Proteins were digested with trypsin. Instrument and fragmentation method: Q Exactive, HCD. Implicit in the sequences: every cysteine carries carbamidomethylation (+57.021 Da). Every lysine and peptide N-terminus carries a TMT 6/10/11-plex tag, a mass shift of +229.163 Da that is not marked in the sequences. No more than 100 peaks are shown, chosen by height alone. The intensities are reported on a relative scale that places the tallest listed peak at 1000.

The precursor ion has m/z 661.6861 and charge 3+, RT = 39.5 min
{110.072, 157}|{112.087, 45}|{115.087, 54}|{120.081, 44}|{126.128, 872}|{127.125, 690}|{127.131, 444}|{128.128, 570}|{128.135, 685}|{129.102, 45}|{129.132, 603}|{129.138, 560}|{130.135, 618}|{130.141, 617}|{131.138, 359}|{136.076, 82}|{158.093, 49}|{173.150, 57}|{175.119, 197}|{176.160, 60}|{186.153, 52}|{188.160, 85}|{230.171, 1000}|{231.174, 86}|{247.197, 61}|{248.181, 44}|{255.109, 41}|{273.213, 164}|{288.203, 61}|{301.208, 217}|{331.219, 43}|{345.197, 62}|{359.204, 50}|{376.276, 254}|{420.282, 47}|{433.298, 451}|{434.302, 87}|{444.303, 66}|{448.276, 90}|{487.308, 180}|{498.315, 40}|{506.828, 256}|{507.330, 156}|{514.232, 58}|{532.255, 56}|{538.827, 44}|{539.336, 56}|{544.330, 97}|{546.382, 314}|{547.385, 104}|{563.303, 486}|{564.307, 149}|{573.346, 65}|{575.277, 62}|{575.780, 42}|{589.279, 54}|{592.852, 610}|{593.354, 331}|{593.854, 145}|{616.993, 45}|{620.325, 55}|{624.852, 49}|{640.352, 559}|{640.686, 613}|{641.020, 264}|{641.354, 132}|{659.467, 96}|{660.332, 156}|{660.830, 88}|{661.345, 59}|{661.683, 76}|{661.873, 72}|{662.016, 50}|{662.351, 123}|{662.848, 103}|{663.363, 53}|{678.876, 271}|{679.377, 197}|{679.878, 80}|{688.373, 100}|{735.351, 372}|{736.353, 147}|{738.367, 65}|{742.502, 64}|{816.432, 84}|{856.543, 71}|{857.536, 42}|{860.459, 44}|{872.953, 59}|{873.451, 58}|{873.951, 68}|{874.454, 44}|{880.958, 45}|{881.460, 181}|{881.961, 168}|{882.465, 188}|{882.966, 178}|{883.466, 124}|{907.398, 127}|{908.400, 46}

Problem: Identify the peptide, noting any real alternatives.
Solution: AFDGDGDRNM(ox)ILGK
Assignment confidence: 99%

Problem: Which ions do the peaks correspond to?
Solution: 112.09 -> immonium R-NH3; 120.08 -> immonium F; 126.13 -> tag reporter; 127.13 -> tag reporter; 127.13 -> tag reporter; 128.13 -> tag reporter; 128.14 -> tag reporter; 129.13 -> tag reporter; 129.14 -> tag reporter; 130.14 -> tag reporter; 130.14 -> tag reporter; 131.14 -> tag reporter; 230.17 -> intact tag; 231.17 -> intact tag iso1; 273.21 -> a1; 301.21 -> b1; 376.28 -> y1; 420.28 -> a2; 433.30 -> y2; 434.30 -> y2 iso1; 448.28 -> b2; 506.83 -> y7-CH4SO²⁺; 507.33 -> y7-CH4SO²⁺ iso1; 532.26 -> b8²⁺; 538.83 -> y7²⁺; 546.38 -> y3; 547.39 -> y3 iso1; 563.30 -> b3; 564.31 -> b3 iso1; 589.28 -> b9²⁺; 592.85 -> y9-CH4SO²⁺; 593.35 -> y9-CH4SO²⁺ iso1; 593.85 -> y9-CH4SO²⁺ iso2; 620.33 -> b4; 624.85 -> y9²⁺; 640.35 -> parent-CH4SO³⁺; 640.69 -> parent-CH4SO³⁺ iso1; 641.02 -> parent-CH4SO³⁺ iso2; 641.35 -> parent-CH4SO³⁺ iso3; 659.47 -> y4; 661.68 -> parent³⁺; 662.02 -> parent³⁺ iso1; 735.35 -> b5; 736.35 -> b5 iso1; 742.50 -> y5-CH4SO; 856.54 -> y6-CH4SO; 907.40 -> b7; 908.40 -> b7 iso1

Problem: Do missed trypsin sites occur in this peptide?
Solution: 1 missed: after R8.